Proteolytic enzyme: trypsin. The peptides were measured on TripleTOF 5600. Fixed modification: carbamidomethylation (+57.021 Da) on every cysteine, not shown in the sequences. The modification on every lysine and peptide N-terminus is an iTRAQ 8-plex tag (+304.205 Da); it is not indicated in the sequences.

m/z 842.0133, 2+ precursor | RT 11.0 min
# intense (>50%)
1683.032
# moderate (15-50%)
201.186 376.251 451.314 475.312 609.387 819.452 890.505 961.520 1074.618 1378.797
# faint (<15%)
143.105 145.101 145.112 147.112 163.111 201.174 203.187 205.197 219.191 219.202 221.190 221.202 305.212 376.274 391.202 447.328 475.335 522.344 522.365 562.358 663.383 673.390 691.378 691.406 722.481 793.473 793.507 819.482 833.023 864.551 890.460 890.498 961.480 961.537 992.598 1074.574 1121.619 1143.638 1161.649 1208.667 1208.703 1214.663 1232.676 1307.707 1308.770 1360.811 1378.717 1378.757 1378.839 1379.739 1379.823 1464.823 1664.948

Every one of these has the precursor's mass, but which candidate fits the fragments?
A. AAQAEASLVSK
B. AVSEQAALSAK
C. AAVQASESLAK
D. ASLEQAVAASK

Answer: B
Series b and y, matched ions: 3 for A, 18 for B, 7 for C and 5 for D.

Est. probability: 99%
Fragment matches: 305.212 [whole tag] | 376.251 [b1] | 447.328 [a2] | 451.314 [y1] | 475.312 [b2] | 522.365 [y2] | 562.358 [b3] | 609.387 [y3] | 673.390 [b4-H2O] | 691.406 [b4] | 722.481 [y4] | 793.507 [y5] | 819.452 [b5] | 864.551 [y6] | 890.498 [b6] | 961.520 [b7] | 992.598 [y7] | 1074.618 [b8] | 1143.638 [b9-H2O] | 1161.649 [b9] | 1208.667 [y9] | 1214.663 [b10-H2O] | 1232.676 [b10]